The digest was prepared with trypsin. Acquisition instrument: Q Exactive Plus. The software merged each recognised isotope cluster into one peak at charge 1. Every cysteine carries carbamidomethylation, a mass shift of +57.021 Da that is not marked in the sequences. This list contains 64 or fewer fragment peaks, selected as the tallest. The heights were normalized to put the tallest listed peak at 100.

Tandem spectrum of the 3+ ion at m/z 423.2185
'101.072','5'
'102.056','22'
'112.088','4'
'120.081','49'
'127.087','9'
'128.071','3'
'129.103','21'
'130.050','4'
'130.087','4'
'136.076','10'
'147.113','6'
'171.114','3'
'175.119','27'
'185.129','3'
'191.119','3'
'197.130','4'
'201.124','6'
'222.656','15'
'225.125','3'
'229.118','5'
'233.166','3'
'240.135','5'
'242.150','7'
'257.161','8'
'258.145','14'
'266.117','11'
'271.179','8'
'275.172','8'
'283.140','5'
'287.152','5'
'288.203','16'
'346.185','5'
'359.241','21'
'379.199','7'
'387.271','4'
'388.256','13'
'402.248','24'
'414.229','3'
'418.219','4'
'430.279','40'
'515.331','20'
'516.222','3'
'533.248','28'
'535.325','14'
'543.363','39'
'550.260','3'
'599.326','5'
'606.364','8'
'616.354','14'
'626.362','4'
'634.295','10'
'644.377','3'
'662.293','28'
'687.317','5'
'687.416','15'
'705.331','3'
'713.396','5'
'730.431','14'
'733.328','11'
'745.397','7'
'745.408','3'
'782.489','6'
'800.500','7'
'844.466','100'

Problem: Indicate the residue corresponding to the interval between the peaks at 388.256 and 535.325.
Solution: The distance between the peaks is 147.069, which fits the residue mass of phenylalanine (F), 147.068.

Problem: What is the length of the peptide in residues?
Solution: Residues: 10.

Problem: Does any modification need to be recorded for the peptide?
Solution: No modifications to list.

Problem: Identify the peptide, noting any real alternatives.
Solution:
- FRNDEAFLQK (0.99)

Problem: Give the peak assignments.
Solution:
- 147.113: y1
- 275.172: y2
- 388.256: y3
- 535.325: y4
- 606.364: y5
- 418.219: b3
- 533.248: b4
- 662.293: b5
- 733.328: b6
- 129.103: y1-H2O
- 130.087: y1-NH3
- 257.161: y2-H2O
- 258.145: y2-NH3
- 287.152: b2-NH3
- 516.222: b4-NH3
- 634.295: a5
- 705.331: a6
- 101.072: immonium Q
- 102.056: immonium E
- 112.088: immonium R-NH3
- 120.081: immonium F

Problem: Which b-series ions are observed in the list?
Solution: b3, b4, b5 and b6.

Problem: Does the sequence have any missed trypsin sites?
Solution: 1: after R2.